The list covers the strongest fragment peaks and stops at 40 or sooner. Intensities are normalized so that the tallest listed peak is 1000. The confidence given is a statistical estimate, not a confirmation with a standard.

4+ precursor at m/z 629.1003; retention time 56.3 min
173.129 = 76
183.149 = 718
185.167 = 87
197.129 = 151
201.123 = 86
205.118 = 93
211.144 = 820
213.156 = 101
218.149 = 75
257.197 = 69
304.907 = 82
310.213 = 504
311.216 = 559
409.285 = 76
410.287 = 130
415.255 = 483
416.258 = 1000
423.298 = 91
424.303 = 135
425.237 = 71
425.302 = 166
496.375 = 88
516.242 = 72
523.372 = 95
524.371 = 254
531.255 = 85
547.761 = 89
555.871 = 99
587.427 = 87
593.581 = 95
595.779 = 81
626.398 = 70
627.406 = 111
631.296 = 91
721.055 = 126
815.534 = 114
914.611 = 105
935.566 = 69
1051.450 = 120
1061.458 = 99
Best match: AAPITTAFHGSYDAPVVEVLKKKA
Probability: 90%
Modifications: none | Formula: C116H185N29O33 | Monoisotopic mass: 2512.3690 Da | Mass error: +1.2 ppm | Bond coverage: 7 of 23 | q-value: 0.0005 | Protein: Uncharacterized protein (HERILL_LOCUS4693, A0A7R8UJ40) | Protein's organism: Hermetia illucens | Stretches of unproven order: P3-I4, T5-A14, P15-V16, E18-V19, L20-K22, K23-A24
Ions assigned: 201.123 -> y2-NH3 | 218.149 -> y2 | 555.871 -> y10^2 | 587.427 -> y5 | 593.581 -> y22^4 | 721.055 -> y20^3 | 815.534 -> y7 | 914.611 -> y8

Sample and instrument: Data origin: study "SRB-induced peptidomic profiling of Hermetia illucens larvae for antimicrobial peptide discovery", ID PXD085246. Taxonomy: Hermetia illucens. Experimental condition: material: whole larvae; time: fifth-instar larvae, 24 h after challenge; treatment: untreated control; extract: 8 M urea lysate, ultrafiltration filtrate (peptides). The samples were not digested with a protease. Instrument and fragmentation method: Q Exactive HF-X, HCD.